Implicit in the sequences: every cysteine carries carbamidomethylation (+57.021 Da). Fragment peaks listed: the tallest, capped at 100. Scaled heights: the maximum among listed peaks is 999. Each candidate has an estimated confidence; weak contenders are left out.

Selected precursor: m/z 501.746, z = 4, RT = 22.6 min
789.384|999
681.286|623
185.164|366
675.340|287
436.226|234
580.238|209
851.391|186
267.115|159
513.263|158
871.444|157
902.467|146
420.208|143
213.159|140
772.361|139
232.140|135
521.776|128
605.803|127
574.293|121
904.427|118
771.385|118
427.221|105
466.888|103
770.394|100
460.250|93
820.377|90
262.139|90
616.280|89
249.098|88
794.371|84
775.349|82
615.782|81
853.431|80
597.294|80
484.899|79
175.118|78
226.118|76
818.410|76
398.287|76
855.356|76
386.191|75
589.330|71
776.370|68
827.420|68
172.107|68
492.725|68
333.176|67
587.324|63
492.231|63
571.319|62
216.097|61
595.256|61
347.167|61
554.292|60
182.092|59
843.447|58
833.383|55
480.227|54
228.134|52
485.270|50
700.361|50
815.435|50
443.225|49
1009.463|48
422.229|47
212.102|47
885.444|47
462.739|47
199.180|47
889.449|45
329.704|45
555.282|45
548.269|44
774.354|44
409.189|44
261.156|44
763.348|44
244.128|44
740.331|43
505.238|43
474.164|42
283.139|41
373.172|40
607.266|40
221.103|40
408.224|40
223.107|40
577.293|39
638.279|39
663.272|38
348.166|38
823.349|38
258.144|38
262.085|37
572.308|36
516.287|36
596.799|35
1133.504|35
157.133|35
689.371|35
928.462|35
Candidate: RKLPCDTPGQGLTCSGEK (prob. 0.99)
Mods: only the fixed ones
Elemental formula: C81H138N26O29S2
Monoisotopic mass: 2002.9564 Da
Share of listed intensity explained: 31%
Backbone bonds with an ion: 10 of 17
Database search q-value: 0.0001
Protein: Nuclear receptor coactivator 3 (NCOA3, Q9Y6Q9)
Residues: 18-35
Assigned peaks: 258.144 is y2-H2O, 283.139 is internal-PGQ, 333.176 is y3, 398.287 is b3, 420.208 is y4, 427.221 is b7-H2O²⁺, 436.226 is b7²⁺, 474.164 is internal-PCDT, 513.263 is b9²⁺, 554.292 is internal-PGQGLT, 577.293 is b10²⁺, 580.238 is y5, 596.799 is b11-H2O²⁺, 597.294 is b11-NH3²⁺, 605.803 is b11²⁺, 663.272 is y6-H2O, 681.286 is y6, 770.394 is b6, 794.371 is y7, 833.383 is y8-H2O, 843.447 is a7, 851.391 is y8, 853.431 is b7-H2O, 871.444 is b7

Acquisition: Sample source (organism): Homo sapiens. The digestion used trypsin. Mass spectrometer: Orbitrap Fusion Lumos. Fragmentation method: HCD.